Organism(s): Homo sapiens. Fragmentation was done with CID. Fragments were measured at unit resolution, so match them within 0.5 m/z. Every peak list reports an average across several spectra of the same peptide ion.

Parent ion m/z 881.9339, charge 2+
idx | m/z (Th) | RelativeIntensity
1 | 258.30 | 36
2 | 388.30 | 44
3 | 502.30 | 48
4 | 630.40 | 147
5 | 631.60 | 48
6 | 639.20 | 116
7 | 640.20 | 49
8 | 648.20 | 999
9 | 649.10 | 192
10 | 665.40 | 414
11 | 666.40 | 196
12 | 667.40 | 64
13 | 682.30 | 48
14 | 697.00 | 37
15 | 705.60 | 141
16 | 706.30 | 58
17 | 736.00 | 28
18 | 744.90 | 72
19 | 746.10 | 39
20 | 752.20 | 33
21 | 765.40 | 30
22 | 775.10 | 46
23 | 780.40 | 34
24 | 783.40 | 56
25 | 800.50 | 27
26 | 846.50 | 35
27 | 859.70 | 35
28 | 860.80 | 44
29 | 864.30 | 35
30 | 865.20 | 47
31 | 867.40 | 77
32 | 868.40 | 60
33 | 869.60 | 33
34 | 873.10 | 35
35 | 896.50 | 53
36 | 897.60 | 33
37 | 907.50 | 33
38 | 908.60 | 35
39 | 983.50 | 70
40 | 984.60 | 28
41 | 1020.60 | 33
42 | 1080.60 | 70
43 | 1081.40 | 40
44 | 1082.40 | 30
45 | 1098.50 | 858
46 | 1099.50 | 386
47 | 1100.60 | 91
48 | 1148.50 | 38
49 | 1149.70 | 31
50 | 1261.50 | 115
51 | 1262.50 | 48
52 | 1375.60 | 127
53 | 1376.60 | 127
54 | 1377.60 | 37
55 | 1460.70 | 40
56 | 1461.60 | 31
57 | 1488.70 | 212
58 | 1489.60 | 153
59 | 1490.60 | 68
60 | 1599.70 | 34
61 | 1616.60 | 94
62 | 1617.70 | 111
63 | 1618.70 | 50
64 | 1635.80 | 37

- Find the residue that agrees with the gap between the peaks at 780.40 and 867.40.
  The separation is 87.00, consistent with serine (S) at residue mass 87.03.

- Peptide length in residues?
  15 residues.

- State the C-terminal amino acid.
  K, lysine.

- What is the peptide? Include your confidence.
  1) Q[Gln->pyro-Glu]LEDGRTLSDYNIQK (99%)

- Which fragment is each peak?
  388.30: y3, 502.30: y4, 648.20: y11²⁺, 665.40: y5, 666.40: y5 isotope, 682.30: b6, 705.60: y12²⁺, 765.40: b7-H2O, 780.40: y6, 783.40: b7, 867.40: y7, 873.10: parent-H2O²⁺, 896.50: b8, 897.60: b8 isotope, 983.50: b9, 984.60: b9 isotope, 1080.60: b10-H2O, 1098.50: b10, 1099.50: b10 isotope, 1261.50: b11, 1262.50: b11 isotope, 1375.60: b12, 1376.60: b12 isotope, 1460.70: a13, 1488.70: b13, 1489.60: b13 isotope, 1599.70: b14-NH3, 1616.60: b14, 1617.70: b14 isotope

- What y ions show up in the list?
  y3, y4, y5, y6, y7, y11 and y12.